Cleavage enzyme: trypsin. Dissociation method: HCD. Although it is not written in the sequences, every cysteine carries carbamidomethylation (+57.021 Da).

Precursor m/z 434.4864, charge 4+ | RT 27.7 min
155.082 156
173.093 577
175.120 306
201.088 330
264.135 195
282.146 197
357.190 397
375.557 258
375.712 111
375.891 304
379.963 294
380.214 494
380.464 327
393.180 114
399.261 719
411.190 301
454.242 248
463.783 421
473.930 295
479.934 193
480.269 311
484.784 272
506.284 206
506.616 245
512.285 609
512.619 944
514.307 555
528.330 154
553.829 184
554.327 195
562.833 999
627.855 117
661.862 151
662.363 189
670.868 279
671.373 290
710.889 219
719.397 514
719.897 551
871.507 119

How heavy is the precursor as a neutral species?
By the relation M = (m/z − 1.00728) × 4, M is 1733.916 Da.

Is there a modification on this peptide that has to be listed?
No.

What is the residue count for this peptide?
A total of 15 residues.

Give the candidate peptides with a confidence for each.
AEPPSEPTEIRPQKR (99%)

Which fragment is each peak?
y1 = 175.120, y4 = 528.330, y6++ = 399.261, y7++ = 463.783, y8++ = 514.307, y9++ = 562.833, y9+++ = 375.557, y11++ = 670.868, y12++ = 719.397, y12+++ = 479.934, y13+++ = 512.285, b2 = 201.088, y9-H2O++ = 553.829, y11-H2O++ = 661.862, y11-NH3++ = 662.363, y12-NH3++ = 710.889, a2 = 173.093, int(PPS-H2O) = 264.135, int(PPS) = 282.146, int(EPPS) = 411.190, y9+++ isotope = 375.891, y12+++ isotope = 480.269, y13+++ isotope = 512.619, y9-H2O++ isotope = 554.327, y11++ isotope = 671.373, y12++ isotope = 719.897

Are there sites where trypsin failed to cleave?
1 found, after K14.

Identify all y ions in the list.
y1, y4, y6, y7, y8, y9, y11, y12 and y13.

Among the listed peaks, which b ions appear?
b2.